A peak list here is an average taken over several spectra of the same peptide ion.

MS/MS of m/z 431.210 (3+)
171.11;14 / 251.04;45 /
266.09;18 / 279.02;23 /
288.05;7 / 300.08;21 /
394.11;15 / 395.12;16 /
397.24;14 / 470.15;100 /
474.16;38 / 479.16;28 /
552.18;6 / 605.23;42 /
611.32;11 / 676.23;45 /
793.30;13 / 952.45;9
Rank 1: YDTTELVHEGK
Confidence: low, 60%
Alternative assignments: something unlisted (low, 40%)
Peak annotations:
470.15	y4
279.02	b2
552.18	y5-NH3
397.24	y7-H2O^2+
251.04	a2

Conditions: Taxonomy: Zea mays. Method used for fragmentation: HCD. The fragment scans are low resolution (about ±0.5 m/z).